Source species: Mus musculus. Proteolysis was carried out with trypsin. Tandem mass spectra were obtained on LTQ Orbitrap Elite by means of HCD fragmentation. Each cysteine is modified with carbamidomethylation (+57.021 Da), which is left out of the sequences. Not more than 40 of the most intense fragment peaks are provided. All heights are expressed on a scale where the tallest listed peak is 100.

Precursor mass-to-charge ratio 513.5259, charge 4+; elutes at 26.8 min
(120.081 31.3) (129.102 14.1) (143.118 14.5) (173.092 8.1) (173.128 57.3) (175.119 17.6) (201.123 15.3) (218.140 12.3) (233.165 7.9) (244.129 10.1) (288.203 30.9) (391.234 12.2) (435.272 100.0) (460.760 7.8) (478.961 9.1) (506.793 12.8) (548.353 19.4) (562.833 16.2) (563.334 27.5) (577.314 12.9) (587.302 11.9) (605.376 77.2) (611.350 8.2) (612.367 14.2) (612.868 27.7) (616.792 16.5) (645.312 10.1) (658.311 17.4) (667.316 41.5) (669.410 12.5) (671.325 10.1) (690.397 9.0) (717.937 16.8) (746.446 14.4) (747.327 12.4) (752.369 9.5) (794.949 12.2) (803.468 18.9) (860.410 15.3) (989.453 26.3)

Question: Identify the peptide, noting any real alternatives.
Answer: AIRDMCLEKDTLGLFLR
Confidence in the match: near certain, 99%

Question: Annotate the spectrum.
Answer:
  435.272 y3
  605.376 y5
  667.316 b11(2+)
  120.081 imm F
  288.203 y2
  989.453 b8
  548.353 y4
  175.119 y1
  658.311 b11-18(2+)
  616.792 b10(2+)
  860.410 b7
  747.327 b6
  218.140 y3(2+)
  587.302 b5
  244.129 int. KD
  752.369 b13(2+)

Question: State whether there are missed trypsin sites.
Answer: 2 missed: after R3 and K9.

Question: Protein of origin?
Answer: U5 small nuclear ribonucleoprotein 200 kDa helicase (Snrnp200, Q6P4T2), residues 737 to 753.

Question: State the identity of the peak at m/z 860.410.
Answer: Ion: b7. m/z: 860.410. Corresponds to the first 7 residues (AIRDMCL), charge 1+.

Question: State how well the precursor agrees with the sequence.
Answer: The error is +2.0 ppm, given a calculated m/z of 513.5249.